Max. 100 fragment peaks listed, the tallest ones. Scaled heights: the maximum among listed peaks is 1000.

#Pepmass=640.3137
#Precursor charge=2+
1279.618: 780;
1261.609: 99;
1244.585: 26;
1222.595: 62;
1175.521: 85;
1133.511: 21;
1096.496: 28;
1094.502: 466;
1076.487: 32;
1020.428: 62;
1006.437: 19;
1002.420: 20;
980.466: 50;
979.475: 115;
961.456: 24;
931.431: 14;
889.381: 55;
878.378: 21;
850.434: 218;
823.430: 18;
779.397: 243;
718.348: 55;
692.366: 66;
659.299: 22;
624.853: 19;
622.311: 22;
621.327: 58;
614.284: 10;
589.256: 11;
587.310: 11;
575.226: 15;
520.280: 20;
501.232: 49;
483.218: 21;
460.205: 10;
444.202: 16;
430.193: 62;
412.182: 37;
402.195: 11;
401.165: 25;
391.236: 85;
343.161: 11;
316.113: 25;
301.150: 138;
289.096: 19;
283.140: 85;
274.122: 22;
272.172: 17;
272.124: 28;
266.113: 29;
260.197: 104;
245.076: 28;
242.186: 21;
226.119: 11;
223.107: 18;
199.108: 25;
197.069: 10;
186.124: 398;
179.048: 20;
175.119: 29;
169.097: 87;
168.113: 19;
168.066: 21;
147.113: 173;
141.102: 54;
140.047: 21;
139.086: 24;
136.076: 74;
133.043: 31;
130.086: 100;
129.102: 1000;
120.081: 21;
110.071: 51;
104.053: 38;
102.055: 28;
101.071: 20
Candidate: GKDEASATEMLK
Probability correct: 99%
Modifications: none
Molecular formula: C52H90N14O21S
Calculated monoisotopic mass: 1278.6126 Da
Mass error: +0.2 ppm
Explained intensity: 81%
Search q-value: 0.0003
Protein: Spectrin beta chain (NEMVEDRAFT_v1g165235, A7S1C0)
Residues: 1601-1612
Precursor neutral mass: 1278.613 Da
Identified fragments: 102.055 = imm(E) | 104.053 = imm(M) | 129.102 = y1-18 | 130.086 = y1-17 | 147.113 = y1 | 168.113 = b2-18 | 169.097 = b2-17 | 186.124 = b2 | 242.186 = y2-18 | 245.076 = int. DE | 260.197 = y2 | 283.140 = b3-18 | 301.150 = b3 | 316.113 = int. DEA | 391.236 = y3 | 412.182 = b4-18 | 430.193 = b4 | 483.218 = b5-18 | 501.232 = b5 | 520.280 = y4 | 621.327 = y5 | 659.299 = b7 | 692.366 = y6 | 779.397 = y7 | 850.434 = y8 | 889.381 = b9 | 979.475 = y9 | 1002.420 = b10-18 | 1020.428 = b10 | 1076.487 = y10-18 | 1094.502 = y10 | 1133.511 = b11 | 1222.595 = y11 | 1279.618 = precursor

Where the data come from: The biological material was derived from Nematostella vectensis. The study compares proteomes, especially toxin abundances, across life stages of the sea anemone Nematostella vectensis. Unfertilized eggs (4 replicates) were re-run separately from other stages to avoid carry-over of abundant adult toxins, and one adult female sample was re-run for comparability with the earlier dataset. Protease: trypsin. The measurements were made on Q Exactive. Processing: isotope clusters collapsed and converted to charge 1; other peaks left as measured.